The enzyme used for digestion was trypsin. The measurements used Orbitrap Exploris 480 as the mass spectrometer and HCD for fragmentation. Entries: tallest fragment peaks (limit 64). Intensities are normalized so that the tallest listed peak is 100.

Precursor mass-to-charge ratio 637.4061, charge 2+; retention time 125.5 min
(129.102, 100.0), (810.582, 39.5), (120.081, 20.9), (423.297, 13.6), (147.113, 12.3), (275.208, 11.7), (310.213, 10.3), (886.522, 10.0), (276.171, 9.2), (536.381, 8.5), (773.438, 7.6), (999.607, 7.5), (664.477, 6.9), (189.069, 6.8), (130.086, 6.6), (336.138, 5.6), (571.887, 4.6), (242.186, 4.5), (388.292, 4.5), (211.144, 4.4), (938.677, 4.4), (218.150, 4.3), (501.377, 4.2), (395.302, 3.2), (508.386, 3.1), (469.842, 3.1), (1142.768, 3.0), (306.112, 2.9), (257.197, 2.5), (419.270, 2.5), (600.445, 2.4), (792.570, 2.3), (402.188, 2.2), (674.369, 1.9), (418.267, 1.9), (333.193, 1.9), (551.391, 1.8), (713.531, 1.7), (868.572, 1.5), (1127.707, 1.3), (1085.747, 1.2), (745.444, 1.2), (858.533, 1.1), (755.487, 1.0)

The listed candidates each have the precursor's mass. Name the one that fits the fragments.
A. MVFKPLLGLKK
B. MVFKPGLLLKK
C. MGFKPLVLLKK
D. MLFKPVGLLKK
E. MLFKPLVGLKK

Candidate C. How many b and y ions match? 8 for A, 10 for B, 19 for C, 10 for D and 8 for E.

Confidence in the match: 99%
Annotation: 147.113 [y1+] | 275.208 [y2+] | 388.292 [y3+] | 501.377 [y4+] | 600.445 [y5+] | 713.531 [y6+] | 810.582 [y7+] | 938.677 [y8+] | 469.842 [y8++] | 1085.747 [y9+] | 1142.768 [y10+] | 571.887 [y10++] | 189.069 [b2+] | 336.138 [b3+] | 674.369 [b6+] | 773.438 [b7+] | 886.522 [b8+] | 999.607 [b9+] | 1127.707 [b10+] | 129.102 [y1-H2O+] | 130.086 [y1-NH3+] | 257.197 [y2-H2O+] | 745.444 [a7+] | 858.533 [a8+] | 211.144 [internal-PL] | 242.186 [internal-LK] | 276.171 [internal-FK] | 310.213 [internal-PLV] | 333.193 [internal-GFK] | 423.297 [internal-PLVL] | 536.381 [internal-PLVLL] | 664.477 [internal-PLVLLK] | 120.081 [F immonium]